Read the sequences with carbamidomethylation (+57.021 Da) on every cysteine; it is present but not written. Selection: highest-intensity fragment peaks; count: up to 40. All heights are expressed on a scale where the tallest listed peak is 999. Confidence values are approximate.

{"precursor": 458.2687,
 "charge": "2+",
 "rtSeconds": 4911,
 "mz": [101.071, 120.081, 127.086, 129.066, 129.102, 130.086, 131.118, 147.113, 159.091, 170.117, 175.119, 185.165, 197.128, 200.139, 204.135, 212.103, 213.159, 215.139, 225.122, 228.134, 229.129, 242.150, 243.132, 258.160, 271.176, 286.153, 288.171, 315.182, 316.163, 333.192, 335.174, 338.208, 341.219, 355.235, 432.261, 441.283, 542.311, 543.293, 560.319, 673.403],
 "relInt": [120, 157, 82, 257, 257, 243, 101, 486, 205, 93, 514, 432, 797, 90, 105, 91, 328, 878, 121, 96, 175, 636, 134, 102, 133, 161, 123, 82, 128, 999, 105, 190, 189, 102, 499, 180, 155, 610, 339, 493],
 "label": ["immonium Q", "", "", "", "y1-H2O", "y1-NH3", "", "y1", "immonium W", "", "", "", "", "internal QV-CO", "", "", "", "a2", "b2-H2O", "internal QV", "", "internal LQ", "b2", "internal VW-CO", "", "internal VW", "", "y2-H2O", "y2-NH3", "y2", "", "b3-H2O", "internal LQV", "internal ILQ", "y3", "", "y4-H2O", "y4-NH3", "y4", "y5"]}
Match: EILQVWK (confident)
Formula: C44H70N10O11
Monoisotopic mass: 914.5226 Da
Matched intensity: 67%
Organism: Helicobacter cinaedi
Precursor neutral mass: 914.523 Da

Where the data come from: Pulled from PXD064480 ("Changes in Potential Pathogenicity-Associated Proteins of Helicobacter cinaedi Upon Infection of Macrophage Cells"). Sampled organism(s): Helicobacter cinaedi CCUG 18818 = ATCC BAA-847. Proteolysis was carried out with trypsin. Spectra were acquired on Q Exactive HF.